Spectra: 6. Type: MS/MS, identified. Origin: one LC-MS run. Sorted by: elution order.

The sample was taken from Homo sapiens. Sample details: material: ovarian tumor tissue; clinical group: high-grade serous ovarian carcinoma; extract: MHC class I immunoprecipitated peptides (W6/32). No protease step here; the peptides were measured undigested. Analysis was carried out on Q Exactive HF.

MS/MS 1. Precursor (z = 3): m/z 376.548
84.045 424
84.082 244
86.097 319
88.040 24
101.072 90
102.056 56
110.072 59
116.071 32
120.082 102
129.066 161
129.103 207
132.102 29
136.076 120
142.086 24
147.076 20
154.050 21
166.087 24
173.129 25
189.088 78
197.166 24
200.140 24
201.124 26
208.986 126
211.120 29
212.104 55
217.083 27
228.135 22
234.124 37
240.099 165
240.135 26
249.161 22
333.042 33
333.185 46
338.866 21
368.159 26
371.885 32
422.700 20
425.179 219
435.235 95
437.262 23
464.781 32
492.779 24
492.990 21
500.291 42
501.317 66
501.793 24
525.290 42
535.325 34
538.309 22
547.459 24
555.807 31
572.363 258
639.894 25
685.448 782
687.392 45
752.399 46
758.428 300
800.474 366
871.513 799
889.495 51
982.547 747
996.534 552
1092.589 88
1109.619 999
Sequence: QQADLQRRL
Assignment confidence: 0.99
Next best: -
Backbone bonds with an ion: 6 of 8 | Protein match: Dynactin subunit 1 (DCTN1, Q14203)
Explained peaks:
84.045 424 imm. Q-NH3
84.082 244 n/a
86.097 319 imm. L/I
88.040 24 imm. D
101.072 90 a(1)
102.056 56 n/a
110.072 59 n/a
116.071 32 n/a
120.082 102 n/a
129.066 161 n/a
129.103 207 n/a
132.102 29 y(1)
136.076 120 n/a
142.086 24 n/a
147.076 20 n/a
154.050 21 n/a
166.087 24 n/a
173.129 25 n/a
189.088 78 n/a
197.166 24 n/a
200.140 24 n/a
201.124 26 n/a
208.986 126 n/a
211.120 29 n/a
212.104 55 n/a
217.083 27 n/a
228.135 22 n/a
234.124 37 n/a
240.099 165 b(2)-NH3
240.135 26 n/a
249.161 22 n/a
333.042 33 n/a
333.185 46 n/a
338.866 21 n/a
368.159 26 n/a
371.885 32 n/a
422.700 20 n/a
425.179 219 b(4)-H2O
435.235 95 n/a
437.262 23 n/a
464.781 32 n/a
492.779 24 n/a
492.990 21 n/a
500.291 42 y(8) 2+
501.317 66 n/a
501.793 24 n/a
525.290 42 n/a
535.325 34 n/a
538.309 22 n/a
547.459 24 n/a
555.807 31 n/a
572.363 258 y(4)
639.894 25 n/a
685.448 782 y(5)
687.392 45 n/a
752.399 46 n/a
758.428 300 n/a
800.474 366 y(6)
871.513 799 y(7)
889.495 51 n/a
982.547 747 y(8)-NH3
996.534 552 b(8)
1092.589 88 n/a
1109.619 999 n/a

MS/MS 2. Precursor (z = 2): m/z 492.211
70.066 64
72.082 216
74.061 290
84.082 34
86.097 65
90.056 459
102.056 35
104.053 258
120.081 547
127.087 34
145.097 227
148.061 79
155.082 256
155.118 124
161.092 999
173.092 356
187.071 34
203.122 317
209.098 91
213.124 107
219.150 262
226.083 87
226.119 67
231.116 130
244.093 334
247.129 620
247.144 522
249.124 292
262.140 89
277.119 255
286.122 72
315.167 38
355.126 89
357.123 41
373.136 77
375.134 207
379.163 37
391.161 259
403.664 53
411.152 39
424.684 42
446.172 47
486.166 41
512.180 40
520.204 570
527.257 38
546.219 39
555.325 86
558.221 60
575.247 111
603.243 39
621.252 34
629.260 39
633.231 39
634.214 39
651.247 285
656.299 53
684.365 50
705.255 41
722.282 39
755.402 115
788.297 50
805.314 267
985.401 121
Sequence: FENEMATAA
Assignment confidence: 0.99
Next best: -
Backbone bonds with an ion: 7 of 8
Explained peaks:
70.066 64 n/a
72.082 216 n/a
74.061 290 imm. T
84.082 34 n/a
86.097 65 n/a
90.056 459 y(1)
102.056 35 imm. E
104.053 258 imm. M
120.081 547 imm. F
127.087 34 n/a
145.097 227 internal AT-CO
148.061 79 n/a
155.082 256 internal AT-H2O
155.118 124 n/a
161.092 999 y(2)
173.092 356 internal AT
187.071 34 n/a
203.122 317 n/a
209.098 91 n/a
213.124 107 n/a
219.150 262 n/a
226.083 87 internal EN-H2O
226.119 67 n/a
231.116 130 n/a
244.093 334 internal EN
247.129 620 n/a
247.144 522 n/a
249.124 292 a(2)
262.140 89 y(3)
277.119 255 b(2)
286.122 72 n/a
315.167 38 y(4)-H2O
355.126 89 internal ENE-H2O
357.123 41 internal NEM-H2O
373.136 77 internal ENE
375.134 207 internal NEM
379.163 37 n/a
391.161 259 b(3)
403.664 53 n/a
411.152 39 n/a
424.684 42 n/a
446.172 47 internal NEMA
486.166 41 n/a
512.180 40 n/a
520.204 570 b(4)
527.257 38 n/a
546.219 39 n/a
555.325 86 n/a
558.221 60 n/a
575.247 111 y(6)-H2O
603.243 39 n/a
621.252 34 n/a
629.260 39 n/a
633.231 39 b(5)-H2O
634.214 39 b(5)-NH3
651.247 285 b(5)
656.299 53 n/a
684.365 50 n/a
705.255 41 b(6)-NH3
722.282 39 b(6)
755.402 115 n/a
788.297 50 n/a
805.314 267 b(7)-H2O
985.401 121 n/a

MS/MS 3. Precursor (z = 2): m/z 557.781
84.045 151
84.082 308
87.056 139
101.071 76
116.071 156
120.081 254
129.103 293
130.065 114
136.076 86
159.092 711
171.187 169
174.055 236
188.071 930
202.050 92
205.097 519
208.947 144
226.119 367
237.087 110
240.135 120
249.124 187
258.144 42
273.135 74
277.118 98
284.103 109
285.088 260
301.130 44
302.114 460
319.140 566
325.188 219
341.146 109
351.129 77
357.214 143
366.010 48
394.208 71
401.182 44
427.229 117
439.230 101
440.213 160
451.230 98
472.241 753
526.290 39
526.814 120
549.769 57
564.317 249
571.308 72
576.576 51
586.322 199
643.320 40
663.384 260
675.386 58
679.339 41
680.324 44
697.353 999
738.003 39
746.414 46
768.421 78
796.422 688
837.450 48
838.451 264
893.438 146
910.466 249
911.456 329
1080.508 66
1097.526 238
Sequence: KEVDPQVNW
Assignment confidence: 0.99
Next best: -
Backbone bonds with an ion: 6 of 8 | Protein match: Periplakin (PPL, O60437)
Explained peaks:
84.045 151 imm. E-H2O
84.082 308 imm. K-NH3
87.056 139 imm. N
101.071 76 imm. Q
116.071 156 n/a
120.081 254 n/a
129.103 293 n/a
130.065 114 n/a
136.076 86 n/a
159.092 711 imm. W
171.187 169 n/a
174.055 236 n/a
188.071 930 n/a
202.050 92 n/a
205.097 519 y(1)
208.947 144 n/a
226.119 367 internal PQ
237.087 110 n/a
240.135 120 b(2)-H2O
249.124 187 n/a
258.144 42 b(2)
273.135 74 n/a
277.118 98 n/a
284.103 109 n/a
285.088 260 n/a
301.130 44 y(2)-H2O
302.114 460 y(2)-NH3
319.140 566 y(2)
325.188 219 internal PQV
341.146 109 internal DPQ
351.129 77 n/a
357.214 143 b(3)
366.010 48 n/a
394.208 71 n/a
401.182 44 y(3)-NH3
427.229 117 n/a
439.230 101 internal PQVN
440.213 160 internal VDPQ
451.230 98 n/a
472.241 753 b(4)
526.290 39 n/a
526.814 120 n/a
549.769 57 n/a
564.317 249 n/a
571.308 72 n/a
576.576 51 n/a
586.322 199 n/a
643.320 40 y(5)
663.384 260 n/a
675.386 58 n/a
679.339 41 b(6)-H2O
680.324 44 b(6)-NH3
697.353 999 b(6)
738.003 39 n/a
746.414 46 n/a
768.421 78 a(7)
796.422 688 b(7)
837.450 48 n/a
838.451 264 n/a
893.438 146 b(8)-NH3
910.466 249 b(8)
911.456 329 n/a
1080.508 66 n/a
1097.526 238 n/a

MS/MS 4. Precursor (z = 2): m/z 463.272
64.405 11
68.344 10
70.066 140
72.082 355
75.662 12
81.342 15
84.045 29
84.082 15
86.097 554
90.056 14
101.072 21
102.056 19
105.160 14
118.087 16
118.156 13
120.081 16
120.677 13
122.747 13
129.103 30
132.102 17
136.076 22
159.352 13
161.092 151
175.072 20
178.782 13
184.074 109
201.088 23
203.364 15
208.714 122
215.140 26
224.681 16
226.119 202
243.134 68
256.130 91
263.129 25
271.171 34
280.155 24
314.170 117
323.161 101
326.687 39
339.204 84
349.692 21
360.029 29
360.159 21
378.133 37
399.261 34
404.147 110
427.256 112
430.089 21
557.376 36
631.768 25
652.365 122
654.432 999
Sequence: LEALPQIAA
Assignment confidence: 0.99
Next best: -
Backbone bonds with an ion: 6 of 8 | Protein match: Flotillin-2 (FLOT2, Q14254)
Explained peaks:
64.405 11 n/a
68.344 10 n/a
70.066 140 imm. P
72.082 355 n/a
75.662 12 n/a
81.342 15 n/a
84.045 29 imm. E-H2O
84.082 15 n/a
86.097 554 imm. L/I
90.056 14 y(1)
101.072 21 imm. Q
102.056 19 imm. E
105.160 14 n/a
118.087 16 n/a
118.156 13 n/a
120.081 16 n/a
120.677 13 n/a
122.747 13 n/a
129.103 30 n/a
132.102 17 n/a
136.076 22 n/a
159.352 13 n/a
161.092 151 y(2)
175.072 20 n/a
178.782 13 n/a
184.074 109 n/a
201.088 23 n/a
203.364 15 n/a
208.714 122 n/a
215.140 26 a(2)
224.681 16 n/a
226.119 202 n/a
243.134 68 b(2)
256.130 91 n/a
263.129 25 n/a
271.171 34 n/a
280.155 24 n/a
314.170 117 b(3)
323.161 101 n/a
326.687 39 n/a
339.204 84 internal LPQ
349.692 21 n/a
360.029 29 n/a
360.159 21 n/a
378.133 37 n/a
399.261 34 a(4)
404.147 110 n/a
427.256 112 b(4)
430.089 21 n/a
557.376 36 n/a
631.768 25 n/a
652.365 122 b(6)
654.432 999 n/a

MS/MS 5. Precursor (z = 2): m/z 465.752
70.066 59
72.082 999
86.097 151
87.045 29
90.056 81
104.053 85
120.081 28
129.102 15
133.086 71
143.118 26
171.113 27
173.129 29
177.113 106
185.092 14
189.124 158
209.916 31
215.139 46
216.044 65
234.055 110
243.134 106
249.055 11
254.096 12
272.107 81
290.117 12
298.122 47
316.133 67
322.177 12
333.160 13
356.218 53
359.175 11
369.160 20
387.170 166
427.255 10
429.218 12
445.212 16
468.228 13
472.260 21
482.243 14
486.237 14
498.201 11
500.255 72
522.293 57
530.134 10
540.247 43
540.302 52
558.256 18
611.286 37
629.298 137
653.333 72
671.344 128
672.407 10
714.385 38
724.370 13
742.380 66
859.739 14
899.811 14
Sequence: IELPSMAVA
Assignment confidence: 0.99
Next best: -
Backbone bonds with an ion: 6 of 8 | Protein match: Lymphocyte-specific protein 1 (LSP1, P33241)
Explained peaks:
70.066 59 imm. P
72.082 999 imm. V
86.097 151 imm. L/I
87.045 29 n/a
90.056 81 y(1)
104.053 85 imm. M
120.081 28 n/a
129.102 15 n/a
133.086 71 n/a
143.118 26 n/a
171.113 27 y(2)-H2O
173.129 29 n/a
177.113 106 n/a
185.092 14 internal PS
189.124 158 y(2)
209.916 31 n/a
215.139 46 a(2)
216.044 65 n/a
234.055 110 n/a
243.134 106 b(2)
249.055 11 n/a
254.096 12 n/a
272.107 81 internal SMA-H2O
290.117 12 internal SMA
298.122 47 internal PSM-H2O
316.133 67 internal PSM
322.177 12 n/a
333.160 13 n/a
356.218 53 b(3)
359.175 11 n/a
369.160 20 n/a
387.170 166 internal PSMA
427.255 10 n/a
429.218 12 internal LPSM
445.212 16 n/a
468.228 13 n/a
472.260 21 n/a
482.243 14 n/a
486.237 14 internal PSMAV
498.201 11 n/a
500.255 72 n/a
522.293 57 b(5)-H2O
530.134 10 n/a
540.247 43 n/a
540.302 52 b(5)
558.256 18 n/a
611.286 37 n/a
629.298 137 n/a
653.333 72 b(6)-H2O
671.344 128 b(6)
672.407 10 n/a
714.385 38 a(7)
724.370 13 b(7)-H2O
742.380 66 b(7)
859.739 14 n/a
899.811 14 n/a

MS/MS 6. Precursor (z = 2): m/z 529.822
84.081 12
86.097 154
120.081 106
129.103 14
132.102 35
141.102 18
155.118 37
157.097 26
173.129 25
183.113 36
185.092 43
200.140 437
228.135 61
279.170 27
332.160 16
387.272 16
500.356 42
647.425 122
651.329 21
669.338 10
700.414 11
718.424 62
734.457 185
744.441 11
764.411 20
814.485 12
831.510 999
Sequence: NIPSFIVRL
Assignment confidence: 0.99
Next best: -
Backbone bonds with an ion: 6 of 8 | Protein match: Small ribosomal subunit protein uS4 (RPS9, P46781)
Explained peaks:
84.081 12 n/a
86.097 154 imm. L/I
120.081 106 imm. F
129.103 14 n/a
132.102 35 y(1)
141.102 18 n/a
155.118 37 n/a
157.097 26 internal PS-CO
173.129 25 n/a
183.113 36 n/a
185.092 43 internal PS
200.140 437 a(2)
228.135 61 b(2)
279.170 27 n/a
332.160 16 internal PSF
387.272 16 y(3)
500.356 42 y(4)
647.425 122 y(5)
651.329 21 n/a
669.338 10 n/a
700.414 11 internal PSFIVR
718.424 62 n/a
734.457 185 y(6)
744.441 11 n/a
764.411 20 n/a
814.485 12 y(7)-NH3
831.510 999 y(7)